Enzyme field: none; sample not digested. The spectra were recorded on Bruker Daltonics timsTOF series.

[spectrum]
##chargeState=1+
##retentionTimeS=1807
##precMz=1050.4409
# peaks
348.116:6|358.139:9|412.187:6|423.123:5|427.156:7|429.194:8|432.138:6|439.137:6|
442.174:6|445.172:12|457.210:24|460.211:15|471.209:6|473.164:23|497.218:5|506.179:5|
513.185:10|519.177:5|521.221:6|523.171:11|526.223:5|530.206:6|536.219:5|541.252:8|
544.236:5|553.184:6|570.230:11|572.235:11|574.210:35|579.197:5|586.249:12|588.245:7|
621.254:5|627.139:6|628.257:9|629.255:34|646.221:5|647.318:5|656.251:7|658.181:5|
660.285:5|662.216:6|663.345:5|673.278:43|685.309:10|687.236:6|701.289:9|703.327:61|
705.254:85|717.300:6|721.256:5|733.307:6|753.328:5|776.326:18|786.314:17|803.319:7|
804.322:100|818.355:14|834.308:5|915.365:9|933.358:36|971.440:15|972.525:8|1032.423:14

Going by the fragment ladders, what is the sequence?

Precursor record: m/z 1050.4409 | charge 1+ | neutral mass 1049.434 Da.

Here is the b series, read from the N-terminus and starting from a proton (1.007):
b ion 348.116: +347.109 = unidentified residues
b ion 445.172: +97.056 = P
b ion 574.210: +129.038 = E
b ion 705.254: +131.044 = M
b ion 804.322: +99.068 = V
b ion 933.358: +129.036 = E
Difference between MH+ less water and the last b ion: 99.07 = V

That gives (347.109 Da)PEMVEV; these steps do not settle the rest.

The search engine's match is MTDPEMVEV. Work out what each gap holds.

347.109: MTD, 347.115 by calculation
Its calculated mass is 1049.441 Da, and the precursor gives 1049.434.

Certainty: firm
Peak labels: 703.327: y6, 818.355: y7, 348.116: b3, 445.172: b4, 574.210: b5, 705.254: b6, 804.322: b7, 933.358: b8, 685.309: y6-H2O, 427.156: b4-H2O, 687.236: b6-H2O, 786.314: b7-H2O, 776.326: a7, 1032.423: parent-H2O, 358.139: int. PEM, 457.210: int. PEMV, 473.164: int. DPEM, 586.249: int. PEMVE